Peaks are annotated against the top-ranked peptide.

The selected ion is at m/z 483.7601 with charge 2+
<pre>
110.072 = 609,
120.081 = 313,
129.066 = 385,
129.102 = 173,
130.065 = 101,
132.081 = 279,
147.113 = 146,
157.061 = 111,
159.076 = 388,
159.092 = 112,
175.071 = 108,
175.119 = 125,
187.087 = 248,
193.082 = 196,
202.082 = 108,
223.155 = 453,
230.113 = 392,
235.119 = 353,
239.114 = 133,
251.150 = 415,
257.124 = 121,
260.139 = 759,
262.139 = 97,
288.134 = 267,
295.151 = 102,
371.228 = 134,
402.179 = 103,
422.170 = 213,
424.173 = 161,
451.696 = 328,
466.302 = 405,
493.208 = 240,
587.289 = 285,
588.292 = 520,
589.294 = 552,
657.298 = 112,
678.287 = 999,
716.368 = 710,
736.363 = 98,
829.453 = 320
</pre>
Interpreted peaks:
mz,ion
716.368,y7
110.072,immonium H
223.155,a2
251.150,b2
829.453,y8
175.119,y1
Top candidate: HLGLQEGGR (prob. 0.90)
Modifications: none; Calculated monoisotopic mass: 965.5043 Da; Mass error: +1.4 ppm; Share of listed intensity explained: 23%; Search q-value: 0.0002; Protein match: Acyl-CoA synthetase (A0A0F7SRA7); Position in protein: 294-302; Organism: Phaffia rhodozyma; Precursor neutral mass: 965.506 Da; Order not fixed by the main ion series: G3-G8

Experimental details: Taxon: Phaffia rhodozyma. The study asks how the E3 ubiquitin ligase PTR1 regulates carotenoid, sterol and lipid metabolism in the astaxanthin-producing yeast Xanthophyllomyces dendrorhous. Ubiquitinated peptides from wild-type strain CBS 6938 cells were compared with those from a PTR1-disrupted mutant. Conditions of this sample: strain: CBS 6938; genotype: wild type; material: cells; time: 12 h culture; extract: K-ε-GG ubiquitin remnant peptide enrichment. Digestion protease: trypsin. Fragment spectra were generated by HCD and measured on Q Exactive HF-X.